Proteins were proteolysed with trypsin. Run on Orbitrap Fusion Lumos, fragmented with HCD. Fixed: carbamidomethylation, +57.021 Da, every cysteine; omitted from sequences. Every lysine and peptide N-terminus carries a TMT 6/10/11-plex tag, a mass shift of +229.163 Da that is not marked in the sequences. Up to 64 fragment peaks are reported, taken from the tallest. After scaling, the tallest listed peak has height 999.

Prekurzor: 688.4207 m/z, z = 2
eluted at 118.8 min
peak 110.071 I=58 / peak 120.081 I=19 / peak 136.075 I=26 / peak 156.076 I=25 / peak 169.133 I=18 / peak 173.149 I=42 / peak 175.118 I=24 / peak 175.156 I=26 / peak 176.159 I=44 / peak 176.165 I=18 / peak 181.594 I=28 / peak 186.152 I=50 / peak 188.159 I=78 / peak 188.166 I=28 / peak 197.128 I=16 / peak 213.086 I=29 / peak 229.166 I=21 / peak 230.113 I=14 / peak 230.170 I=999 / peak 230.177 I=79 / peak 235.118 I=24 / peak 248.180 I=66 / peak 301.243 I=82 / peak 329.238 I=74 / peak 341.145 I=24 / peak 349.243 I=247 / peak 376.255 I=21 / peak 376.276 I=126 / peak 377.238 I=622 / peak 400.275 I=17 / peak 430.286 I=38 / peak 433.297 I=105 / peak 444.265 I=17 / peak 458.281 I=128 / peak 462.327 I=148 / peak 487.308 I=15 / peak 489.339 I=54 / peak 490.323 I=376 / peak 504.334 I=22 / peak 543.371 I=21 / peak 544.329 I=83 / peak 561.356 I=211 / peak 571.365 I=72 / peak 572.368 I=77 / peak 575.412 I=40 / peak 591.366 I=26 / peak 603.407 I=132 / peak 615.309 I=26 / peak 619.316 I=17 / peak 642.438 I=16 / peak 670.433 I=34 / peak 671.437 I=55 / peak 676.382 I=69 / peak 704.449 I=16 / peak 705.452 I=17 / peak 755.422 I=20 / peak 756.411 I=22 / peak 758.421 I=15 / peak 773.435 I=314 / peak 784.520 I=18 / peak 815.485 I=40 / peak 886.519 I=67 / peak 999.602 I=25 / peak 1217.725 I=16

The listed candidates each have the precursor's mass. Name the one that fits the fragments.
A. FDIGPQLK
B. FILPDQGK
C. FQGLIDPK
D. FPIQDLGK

B, FILPDQGK.

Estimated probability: 99%
What each peak is: y1 +K = 376.276, y2 +G = 433.297, y3 +Q = 561.356, y4 +D = 676.382, y5 +P = 773.435, y6 +L = 886.519, y7 +I = 999.602, b1 +F = 377.238, b2 +I = 490.323, b3 +L = 603.407, b5 +PD = 815.485, y3-NH3 = 544.329, y5-H2O = 755.422, y5-NH3 = 756.411, a1 = 349.243, a2 = 462.327, a3 = 575.412, int(PD) = 213.086, int(PDQ) = 341.145, imm(F) = 120.081, whole tag = 230.170